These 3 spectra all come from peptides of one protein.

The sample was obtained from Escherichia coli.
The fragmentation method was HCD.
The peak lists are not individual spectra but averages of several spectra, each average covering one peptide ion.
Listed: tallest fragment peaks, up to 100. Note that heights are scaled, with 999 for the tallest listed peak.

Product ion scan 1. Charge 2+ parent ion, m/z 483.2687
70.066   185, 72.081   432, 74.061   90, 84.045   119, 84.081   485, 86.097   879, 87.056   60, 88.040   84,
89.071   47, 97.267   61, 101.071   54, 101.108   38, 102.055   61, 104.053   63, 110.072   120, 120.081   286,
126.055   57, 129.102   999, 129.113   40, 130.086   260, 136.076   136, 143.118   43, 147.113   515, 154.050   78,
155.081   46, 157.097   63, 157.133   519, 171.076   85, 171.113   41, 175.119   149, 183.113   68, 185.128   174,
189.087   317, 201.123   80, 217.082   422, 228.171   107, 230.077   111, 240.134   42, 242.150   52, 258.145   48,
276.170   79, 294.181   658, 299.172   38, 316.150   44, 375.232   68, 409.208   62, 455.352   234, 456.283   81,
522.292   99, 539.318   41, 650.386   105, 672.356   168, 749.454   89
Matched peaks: y1 = 147.113, y2 = 294.181, y3 = 409.208, y4 = 522.292, y5 = 650.386, y6 = 749.454, y6++ = 375.232, b2 = 217.082, b3 = 316.150, b6 = 672.356, y1-H2O = 129.102, y1-NH3 = 130.086, y2-H2O = 276.170, b5-H2O = 539.318, a2 = 189.087, internal VK = 228.171, internal VKID = 456.283, imm V = 72.081, imm E-H2O = 84.045, imm K-NH3 = 84.081, imm L/I = 86.097, imm D = 88.040, imm K = 101.108, imm E = 102.055, imm F = 120.081
Candidate peptides:
#1 SEVKIDFK	0.99

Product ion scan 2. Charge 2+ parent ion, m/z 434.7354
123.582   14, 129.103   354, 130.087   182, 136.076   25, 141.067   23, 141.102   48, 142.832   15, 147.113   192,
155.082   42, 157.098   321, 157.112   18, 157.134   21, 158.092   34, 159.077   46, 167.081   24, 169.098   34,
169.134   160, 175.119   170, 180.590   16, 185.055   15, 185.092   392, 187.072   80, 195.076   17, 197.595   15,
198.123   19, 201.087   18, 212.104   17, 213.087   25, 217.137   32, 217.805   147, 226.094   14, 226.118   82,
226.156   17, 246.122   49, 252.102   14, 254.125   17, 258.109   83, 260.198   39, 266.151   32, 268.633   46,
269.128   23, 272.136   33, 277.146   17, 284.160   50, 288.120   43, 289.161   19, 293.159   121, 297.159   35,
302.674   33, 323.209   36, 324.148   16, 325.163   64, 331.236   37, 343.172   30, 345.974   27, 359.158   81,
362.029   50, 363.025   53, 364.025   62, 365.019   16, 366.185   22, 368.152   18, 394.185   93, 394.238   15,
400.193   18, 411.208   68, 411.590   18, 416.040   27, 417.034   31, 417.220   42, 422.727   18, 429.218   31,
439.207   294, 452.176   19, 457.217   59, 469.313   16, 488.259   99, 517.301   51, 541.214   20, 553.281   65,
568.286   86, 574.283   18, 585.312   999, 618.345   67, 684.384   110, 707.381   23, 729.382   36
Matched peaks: y1 = 175.119, y2 = 289.161, y3 = 417.220, y4 = 488.259, y5 = 585.312, y5++ = 293.159, y6 = 684.384, b2 = 185.092, b3 = 284.160, y1-H2O = 157.112, y1-NH3 = 158.092, y2-NH3 = 272.136, y3-NH3 = 400.193, y5-NH3 = 568.286, b2-H2O = 167.081, b3-H2O = 266.151, a2 = 157.098, internal PA-CO = 141.102, internal PA = 169.098, internal PAQ = 297.159
Candidate peptides:
#1 SPVPAQNR	0.99

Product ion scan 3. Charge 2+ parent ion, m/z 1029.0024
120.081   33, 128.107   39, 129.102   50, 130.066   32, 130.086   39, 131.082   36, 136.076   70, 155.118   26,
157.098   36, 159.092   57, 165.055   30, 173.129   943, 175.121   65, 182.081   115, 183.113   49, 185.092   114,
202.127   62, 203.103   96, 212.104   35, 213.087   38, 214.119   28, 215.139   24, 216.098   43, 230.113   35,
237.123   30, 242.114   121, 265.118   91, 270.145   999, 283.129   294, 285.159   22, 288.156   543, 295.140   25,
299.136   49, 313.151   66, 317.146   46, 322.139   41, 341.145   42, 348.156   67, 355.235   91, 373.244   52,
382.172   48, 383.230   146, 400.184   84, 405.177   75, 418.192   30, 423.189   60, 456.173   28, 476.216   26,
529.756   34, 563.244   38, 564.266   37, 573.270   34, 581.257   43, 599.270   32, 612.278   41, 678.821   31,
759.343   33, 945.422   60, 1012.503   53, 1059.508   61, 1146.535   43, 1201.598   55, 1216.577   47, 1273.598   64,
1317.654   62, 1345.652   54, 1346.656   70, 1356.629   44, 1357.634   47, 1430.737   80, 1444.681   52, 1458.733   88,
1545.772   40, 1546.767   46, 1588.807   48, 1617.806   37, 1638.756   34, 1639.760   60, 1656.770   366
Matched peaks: y1 = 182.081, y2 = 283.129, y6 = 599.270, y10 = 1201.598, y12 = 1444.681, y14 = 1656.770, b3 = 288.156, b9 = 1012.503, b11 = 1345.652, b12 = 1458.733, b13 = 1545.772, y2-H2O = 265.118, y4-H2O = 423.189, y6-H2O = 581.257, y14-H2O = 1638.756, y14-NH3 = 1639.760, b2-H2O = 183.113, b3-H2O = 270.145, b4-H2O = 383.230, a2 = 173.129, a11 = 1317.654, a12 = 1430.737, internal PD-CO = 185.092, internal TT = 203.103, internal AGT-H2O = 212.104, internal PD = 213.087, internal SAG = 216.098, internal AGT = 230.113, internal SAGT = 317.146, internal PDQ = 341.145, internal PDQD = 456.173, internal PDQDR = 612.278, internal PDQDRF = 759.343, imm F = 120.081, imm Y = 136.076, imm W = 159.092, b11 iso1 = 1346.656, b13 iso1 = 1546.767
Candidate peptides:
#1 SISIPDQDRFWLSAGTTY	0.99

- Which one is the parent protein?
  Long-chain fatty acid transport protein (fadL, P10384).

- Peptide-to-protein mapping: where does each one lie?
  SEVKIDFK (254-261), SPVPAQNR (375-382), SISIPDQDRFWLSAGTTY (383-400).

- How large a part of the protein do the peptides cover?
  Of 446 residues, they cover 34 (8%).